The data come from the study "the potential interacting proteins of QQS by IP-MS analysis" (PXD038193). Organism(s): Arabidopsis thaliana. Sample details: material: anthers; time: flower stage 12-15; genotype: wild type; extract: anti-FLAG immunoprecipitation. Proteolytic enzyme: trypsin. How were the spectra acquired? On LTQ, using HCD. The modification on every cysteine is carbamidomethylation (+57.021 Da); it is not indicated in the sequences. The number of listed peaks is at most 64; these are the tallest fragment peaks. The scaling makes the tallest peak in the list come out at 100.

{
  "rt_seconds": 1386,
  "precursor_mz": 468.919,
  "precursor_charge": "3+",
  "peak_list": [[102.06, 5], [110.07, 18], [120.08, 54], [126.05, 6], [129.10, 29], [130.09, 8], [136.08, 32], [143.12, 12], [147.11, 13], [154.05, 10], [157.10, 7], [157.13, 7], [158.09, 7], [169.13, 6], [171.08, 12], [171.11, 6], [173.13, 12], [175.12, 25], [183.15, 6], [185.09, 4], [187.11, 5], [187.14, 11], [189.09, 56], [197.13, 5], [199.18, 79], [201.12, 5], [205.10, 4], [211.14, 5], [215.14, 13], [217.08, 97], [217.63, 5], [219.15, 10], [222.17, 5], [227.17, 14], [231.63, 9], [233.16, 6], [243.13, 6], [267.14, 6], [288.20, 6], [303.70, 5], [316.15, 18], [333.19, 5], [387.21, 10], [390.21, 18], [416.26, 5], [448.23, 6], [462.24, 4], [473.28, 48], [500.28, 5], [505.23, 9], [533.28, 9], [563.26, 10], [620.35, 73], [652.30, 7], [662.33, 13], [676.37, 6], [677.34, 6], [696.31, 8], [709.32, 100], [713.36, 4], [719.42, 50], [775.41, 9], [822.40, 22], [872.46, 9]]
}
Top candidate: PVQHAPLVDCIR, highly likely, 90%
Explained intensity: 13%
Marked peaks:
175.12	y1
110.07	immonium H
662.33	y5
563.26	y4
231.63	b4^2
533.28	b5
775.41	y6
872.46	y7
158.09	y1-NH3
448.23	y3
288.20	y2
267.14	b5^2
169.13	a2
197.13	b2
462.24	b4